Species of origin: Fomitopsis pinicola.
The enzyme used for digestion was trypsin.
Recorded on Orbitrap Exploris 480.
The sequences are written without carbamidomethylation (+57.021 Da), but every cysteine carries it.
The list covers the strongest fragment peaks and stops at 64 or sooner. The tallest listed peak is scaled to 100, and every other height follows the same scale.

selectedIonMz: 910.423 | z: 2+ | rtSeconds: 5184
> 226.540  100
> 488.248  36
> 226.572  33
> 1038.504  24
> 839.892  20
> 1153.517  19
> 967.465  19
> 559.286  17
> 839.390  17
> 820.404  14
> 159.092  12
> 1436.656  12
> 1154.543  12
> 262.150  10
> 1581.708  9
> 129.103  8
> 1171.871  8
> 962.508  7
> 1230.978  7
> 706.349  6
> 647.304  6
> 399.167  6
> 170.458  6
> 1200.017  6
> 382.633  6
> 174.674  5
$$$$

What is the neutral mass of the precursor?
1818.831 Da. Working: subtract the proton mass 1.00728 from the m/z, then multiply by 2.

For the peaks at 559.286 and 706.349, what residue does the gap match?
A gap of 147.063 fits phenylalanine (F), residue mass 147.068.

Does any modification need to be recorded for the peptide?
No modification to report.

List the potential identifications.
1. AAPSGPWDAFNFAPESR	almost certain

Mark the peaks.
262.150 (y2) | 488.248 (y4) | 559.286 (y5) | 706.349 (y6) | 820.404 (y7) | 967.465 (y8) | 1038.504 (y9) | 1153.517 (y10) | 1436.656 (y12) | 839.390 (y15++) | 399.167 (internal PWD) | 159.092 (immonium W) | 839.892 (y15++ 13C)

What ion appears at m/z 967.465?
m/z 967.465 is identified as y8, representing the last 8 residues (FNFAPESR), charge 1+.

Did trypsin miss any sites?
No, none.

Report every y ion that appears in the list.
y2, y4, y5, y6, y7, y8, y9, y10, y12 and y15.

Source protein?
Alpha-L-rhamnosidase six-hairpin glycosidase domain-containing protein (FOMPIDRAFT_145400, S8DQD7, Fomitopsis schrenkii), residues 19 to 35.